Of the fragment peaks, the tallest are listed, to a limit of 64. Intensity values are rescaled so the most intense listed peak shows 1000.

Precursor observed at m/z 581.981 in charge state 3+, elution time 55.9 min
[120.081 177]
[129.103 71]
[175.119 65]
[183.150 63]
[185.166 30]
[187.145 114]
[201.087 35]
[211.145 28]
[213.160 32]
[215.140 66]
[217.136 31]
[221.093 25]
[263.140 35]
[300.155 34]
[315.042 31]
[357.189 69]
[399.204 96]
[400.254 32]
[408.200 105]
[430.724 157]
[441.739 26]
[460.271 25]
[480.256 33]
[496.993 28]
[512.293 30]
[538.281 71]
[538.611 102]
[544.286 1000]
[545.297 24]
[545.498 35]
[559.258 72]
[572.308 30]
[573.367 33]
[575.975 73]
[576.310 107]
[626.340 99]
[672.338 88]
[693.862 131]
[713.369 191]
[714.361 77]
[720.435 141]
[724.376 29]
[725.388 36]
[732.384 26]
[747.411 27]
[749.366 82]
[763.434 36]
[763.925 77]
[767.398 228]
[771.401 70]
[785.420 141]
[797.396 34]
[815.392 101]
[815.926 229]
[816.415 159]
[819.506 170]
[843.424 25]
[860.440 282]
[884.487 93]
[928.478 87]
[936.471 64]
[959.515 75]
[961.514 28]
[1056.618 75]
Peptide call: IPFN(+0.98)QALVFSNLHSR
Certainty: toss-up
Other candidates: IPFNQ(+0.98)ALVFSNLHSR - toss-up
The fragments leave the site open.
From protein: Probable ATP-dependent RNA helicase DDX20 (DDX20, Q9UHI6); Protein positions: 307-321; Species: Homo sapiens; Measured neutral mass: 1742.921 Da
Peak labels, taking the likeliest candidate:
m/z 175.119: y1
m/z 399.204: y3
m/z 512.293: y4
m/z 626.340: y5
m/z 713.369: y6
m/z 357.189: y6++
m/z 860.440: y7
m/z 430.724: y7++
m/z 959.515: y8
m/z 480.256: y8++
m/z 693.862: y12++
m/z 767.398: y13++
m/z 815.926: y14++
m/z 544.286: y14+++
m/z 211.145: b2
m/z 672.338: b6
m/z 785.420: b7
m/z 884.487: b8
m/z 843.424: y7-NH3
m/z 183.150: a2
m/z 575.975: precursor-H2O+++
m/z 576.310: precursor-NH3+++
m/z 185.166: int. LV-CO
m/z 213.160: int. LV
m/z 120.081: Imm-F

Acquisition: The origin of the sample is Homo sapiens. Proteolysis was carried out with trypsin. Peptides were fragmented with HCD.